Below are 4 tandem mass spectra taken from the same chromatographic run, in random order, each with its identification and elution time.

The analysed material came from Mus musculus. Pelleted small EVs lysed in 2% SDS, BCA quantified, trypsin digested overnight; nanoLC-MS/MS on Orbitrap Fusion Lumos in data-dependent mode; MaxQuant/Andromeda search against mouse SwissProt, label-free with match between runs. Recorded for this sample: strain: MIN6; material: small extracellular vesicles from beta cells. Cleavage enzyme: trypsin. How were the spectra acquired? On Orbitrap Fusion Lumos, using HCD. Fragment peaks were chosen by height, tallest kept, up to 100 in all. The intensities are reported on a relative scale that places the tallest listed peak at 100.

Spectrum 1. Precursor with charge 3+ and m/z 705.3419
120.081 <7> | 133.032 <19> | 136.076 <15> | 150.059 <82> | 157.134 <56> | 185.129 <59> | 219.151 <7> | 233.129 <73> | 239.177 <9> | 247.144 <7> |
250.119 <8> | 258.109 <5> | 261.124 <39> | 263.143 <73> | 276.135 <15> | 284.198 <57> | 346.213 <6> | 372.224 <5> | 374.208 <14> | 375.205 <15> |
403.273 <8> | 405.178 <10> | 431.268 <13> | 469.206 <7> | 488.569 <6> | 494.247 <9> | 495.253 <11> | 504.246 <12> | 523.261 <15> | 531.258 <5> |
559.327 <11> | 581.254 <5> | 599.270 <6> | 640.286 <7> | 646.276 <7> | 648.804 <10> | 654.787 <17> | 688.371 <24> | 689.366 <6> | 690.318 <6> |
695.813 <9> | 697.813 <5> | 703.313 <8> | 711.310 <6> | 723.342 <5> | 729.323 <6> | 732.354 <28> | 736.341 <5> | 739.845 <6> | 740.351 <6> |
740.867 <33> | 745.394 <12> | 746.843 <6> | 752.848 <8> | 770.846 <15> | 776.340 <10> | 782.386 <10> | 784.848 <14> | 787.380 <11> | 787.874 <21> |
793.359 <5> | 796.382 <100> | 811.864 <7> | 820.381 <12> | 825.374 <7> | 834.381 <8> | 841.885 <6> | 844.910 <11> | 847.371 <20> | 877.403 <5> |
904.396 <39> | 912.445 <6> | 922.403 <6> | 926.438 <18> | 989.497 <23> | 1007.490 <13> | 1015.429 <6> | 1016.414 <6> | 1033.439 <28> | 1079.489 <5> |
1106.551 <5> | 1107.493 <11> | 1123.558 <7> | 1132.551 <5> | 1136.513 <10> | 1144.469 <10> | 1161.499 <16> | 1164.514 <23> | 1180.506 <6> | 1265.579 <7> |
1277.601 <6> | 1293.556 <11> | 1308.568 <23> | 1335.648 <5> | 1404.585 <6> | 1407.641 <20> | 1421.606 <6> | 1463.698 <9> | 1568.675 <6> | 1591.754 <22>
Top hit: AIVFQEGPGSHPDQQPYIM (0.99)
Peak labels: [(120.081, "immonium F"), (136.076, "immonium Y"), (150.059, "y1"), (157.134, "a2"), (185.129, "b2"), (219.151, "internal VF-CO"), (233.129, "internal PY-CO"), (247.144, "internal VF"), (258.109, "internal QE"), (261.124, "internal PY"), (263.143, "y2"), (276.135, "internal FQ"), (284.198, "b3"), (374.208, "internal PYI"), (375.205, "internal VFQ"), (403.273, "a4"), (405.178, "internal FQE"), (431.268, "b4"), (469.206, "internal PDQQ"), (504.246, "internal VFQE"), (523.261, "y4"), (559.327, "b5"), (599.270, "y10-H2O^2+"), (688.371, "b6"), (723.342, "b14-H2O^2+"), (729.323, "internal PDQQPY"), (732.354, "b14^2+"), (745.394, "b7"), (787.380, "b15-H2O^2+"), (787.874, "b15-NH3^2+"), (796.382, "b15^2+"), (844.910, "b16^2+"), (926.438, "b17^2+"), (1123.558, "b11"), (1335.648, "b13"), (1463.698, "b14"), (1591.754, "b15")]
Eluted at 73.2 min

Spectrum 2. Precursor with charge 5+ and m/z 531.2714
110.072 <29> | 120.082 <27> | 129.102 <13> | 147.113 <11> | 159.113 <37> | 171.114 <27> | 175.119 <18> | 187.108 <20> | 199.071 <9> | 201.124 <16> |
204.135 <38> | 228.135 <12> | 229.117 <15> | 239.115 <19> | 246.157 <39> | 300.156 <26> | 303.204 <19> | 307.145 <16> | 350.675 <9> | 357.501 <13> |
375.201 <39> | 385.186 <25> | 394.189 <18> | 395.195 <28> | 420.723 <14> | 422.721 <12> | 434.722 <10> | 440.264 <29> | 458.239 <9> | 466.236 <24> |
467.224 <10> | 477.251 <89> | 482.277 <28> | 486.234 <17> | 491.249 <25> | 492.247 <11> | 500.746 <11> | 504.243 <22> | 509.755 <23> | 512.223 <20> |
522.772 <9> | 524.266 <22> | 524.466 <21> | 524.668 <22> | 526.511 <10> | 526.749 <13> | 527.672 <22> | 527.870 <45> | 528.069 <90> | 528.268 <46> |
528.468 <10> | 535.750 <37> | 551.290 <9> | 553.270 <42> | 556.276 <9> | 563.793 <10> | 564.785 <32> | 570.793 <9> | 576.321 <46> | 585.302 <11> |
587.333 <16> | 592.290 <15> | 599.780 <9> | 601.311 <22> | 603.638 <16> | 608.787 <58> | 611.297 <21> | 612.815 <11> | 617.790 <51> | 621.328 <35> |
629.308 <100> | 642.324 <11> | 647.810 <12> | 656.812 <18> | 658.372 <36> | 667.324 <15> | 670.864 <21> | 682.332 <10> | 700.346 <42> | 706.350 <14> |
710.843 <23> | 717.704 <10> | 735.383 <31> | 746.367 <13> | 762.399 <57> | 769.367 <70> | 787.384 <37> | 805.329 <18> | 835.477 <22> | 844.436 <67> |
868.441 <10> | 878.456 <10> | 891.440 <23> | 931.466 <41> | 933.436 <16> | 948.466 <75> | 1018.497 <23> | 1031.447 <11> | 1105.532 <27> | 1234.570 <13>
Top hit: ERPVFTNHFLVELHKDGEEEAR (0.99)
Peak labels: [(110.072, "immonium H"), (120.082, "immonium F"), (175.119, "y1"), (246.157, "y2"), (357.501, "y9^3+"), (375.201, "y3"), (395.195, "y10^3+"), (422.721, "b7^2+"), (467.224, "y8^2+"), (482.277, "b4"), (486.234, "y4-H2O"), (491.249, "b8^2+"), (504.243, "y4"), (526.749, "y9-H2O^2+"), (527.672, "parent-H2O^5+"), (527.870, "parent-NH3^5+"), (528.069, "parent-NH3^5+ iso1"), (528.268, "parent-NH3^5+ iso2"), (528.468, "parent-NH3^5+ iso3"), (535.750, "y9^2+"), (556.276, "b9-NH3^2+"), (564.785, "b9^2+"), (592.290, "y10^2+"), (603.638, "y15^3+"), (612.815, "b10-NH3^2+"), (621.328, "b10^2+"), (647.810, "y11-H2O^2+"), (656.812, "y11^2+"), (670.864, "b11^2+"), (706.350, "y12^2+"), (735.383, "b12^2+"), (805.329, "y7"), (844.436, "b7"), (933.436, "y8")]
Eluted at 60.7 min

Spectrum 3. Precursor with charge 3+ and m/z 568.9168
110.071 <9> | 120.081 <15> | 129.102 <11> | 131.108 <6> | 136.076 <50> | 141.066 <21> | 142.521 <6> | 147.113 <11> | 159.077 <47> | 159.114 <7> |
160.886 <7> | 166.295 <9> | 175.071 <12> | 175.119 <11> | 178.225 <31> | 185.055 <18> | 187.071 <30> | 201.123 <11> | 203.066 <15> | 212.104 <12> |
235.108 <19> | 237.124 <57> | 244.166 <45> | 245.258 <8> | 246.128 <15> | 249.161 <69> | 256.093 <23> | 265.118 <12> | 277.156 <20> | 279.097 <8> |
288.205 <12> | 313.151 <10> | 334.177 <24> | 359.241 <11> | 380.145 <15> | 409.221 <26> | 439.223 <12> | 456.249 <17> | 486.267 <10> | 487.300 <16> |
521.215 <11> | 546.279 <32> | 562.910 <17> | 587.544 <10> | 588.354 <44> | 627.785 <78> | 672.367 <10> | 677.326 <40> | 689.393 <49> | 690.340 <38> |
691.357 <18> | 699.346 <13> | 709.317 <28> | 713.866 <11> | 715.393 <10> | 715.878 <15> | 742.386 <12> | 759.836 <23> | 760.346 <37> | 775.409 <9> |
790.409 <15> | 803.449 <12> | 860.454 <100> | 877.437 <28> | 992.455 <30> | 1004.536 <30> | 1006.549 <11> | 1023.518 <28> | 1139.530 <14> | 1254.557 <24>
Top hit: GETYDFDSIMHYAR (0.99)
Peak labels: [(110.071, "immonium H"), (120.081, "immonium F"), (136.076, "immonium Y"), (159.077, "a2"), (175.119, "y1"), (187.071, "b2"), (380.145, "internal TYD"), (409.221, "y3"), (439.223, "y7^2+"), (546.279, "y4"), (562.910, "parent-H2O^3+"), (627.785, "y10^2+"), (677.326, "y5"), (709.317, "y11^2+"), (759.836, "y12^2+"), (790.409, "y6"), (877.437, "y7"), (992.455, "y8"), (1139.530, "y9"), (1254.557, "y10")]
Eluted at 72.8 min

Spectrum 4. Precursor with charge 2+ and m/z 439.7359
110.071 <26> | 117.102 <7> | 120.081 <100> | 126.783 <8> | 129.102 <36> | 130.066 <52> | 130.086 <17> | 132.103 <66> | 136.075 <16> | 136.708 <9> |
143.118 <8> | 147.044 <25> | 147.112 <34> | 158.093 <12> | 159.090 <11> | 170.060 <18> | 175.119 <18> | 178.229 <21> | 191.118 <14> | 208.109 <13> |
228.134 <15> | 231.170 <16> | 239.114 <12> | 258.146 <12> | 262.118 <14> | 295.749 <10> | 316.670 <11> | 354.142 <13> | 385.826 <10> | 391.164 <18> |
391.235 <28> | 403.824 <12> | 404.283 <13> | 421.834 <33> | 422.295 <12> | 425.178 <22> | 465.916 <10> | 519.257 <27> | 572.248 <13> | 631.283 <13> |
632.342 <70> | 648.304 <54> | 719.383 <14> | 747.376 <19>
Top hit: KENFEVL (0.90)
Peak labels: [(120.081, "immonium F"), (132.103, "y1"), (231.170, "y2"), (258.146, "b2"), (391.164, "internal ENF"), (519.257, "b4"), (631.283, "b5-NH3"), (648.304, "b5"), (747.376, "b6")]
Eluted at 56.5 min